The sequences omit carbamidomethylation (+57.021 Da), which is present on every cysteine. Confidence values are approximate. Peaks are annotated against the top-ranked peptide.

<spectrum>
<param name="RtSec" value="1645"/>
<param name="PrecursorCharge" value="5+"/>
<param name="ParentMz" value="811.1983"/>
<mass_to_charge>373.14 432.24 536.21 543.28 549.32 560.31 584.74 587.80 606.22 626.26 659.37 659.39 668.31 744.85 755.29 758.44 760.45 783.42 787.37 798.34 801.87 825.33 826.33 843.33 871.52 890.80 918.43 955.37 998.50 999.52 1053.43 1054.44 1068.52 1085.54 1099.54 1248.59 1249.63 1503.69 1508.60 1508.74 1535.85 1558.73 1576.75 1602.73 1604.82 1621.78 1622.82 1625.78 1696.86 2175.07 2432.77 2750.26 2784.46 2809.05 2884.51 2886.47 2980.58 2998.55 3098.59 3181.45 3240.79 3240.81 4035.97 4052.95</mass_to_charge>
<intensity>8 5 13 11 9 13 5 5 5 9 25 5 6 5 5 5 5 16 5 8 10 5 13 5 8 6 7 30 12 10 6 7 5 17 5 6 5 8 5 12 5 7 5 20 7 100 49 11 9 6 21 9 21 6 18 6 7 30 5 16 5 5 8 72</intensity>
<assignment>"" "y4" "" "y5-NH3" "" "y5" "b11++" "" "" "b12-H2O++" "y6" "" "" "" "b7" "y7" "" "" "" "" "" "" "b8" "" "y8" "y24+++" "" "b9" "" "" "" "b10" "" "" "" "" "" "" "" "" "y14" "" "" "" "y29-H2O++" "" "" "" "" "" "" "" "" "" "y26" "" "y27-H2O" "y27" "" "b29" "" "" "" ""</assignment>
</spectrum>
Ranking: {"GCQHSQGAEVNTISEHTETLHLSPHITTDLVVQGVEK": "90%"}
Mods: only the fixed ones
Formula: C171H275N51O61S
Monoisotopic mass: 4050.9705 Da
Mass error: -3.8 ppm
Explained intensity: 28%
Bonds covered: 12 of 36
Source protein: Thrombospondin-2 (Thbs2, Q03350)
Precursor neutral mass: 4050.955 Da
Residues whose order the peaks leave open: G1-G7, T12-I13, S14-S23, P24-D29, G34-K37

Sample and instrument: Taxonomy: Mus musculus. Conditions of this sample: material: bone marrow myeloma cells; treatment: immunoprecipitation with anti-YBX1 antibody; extract: YBX1 immunoprecipitate, in-gel trypsin digest. The sample was digested using trypsin. MS2 spectra: CID, acquired on Q Exactive HF.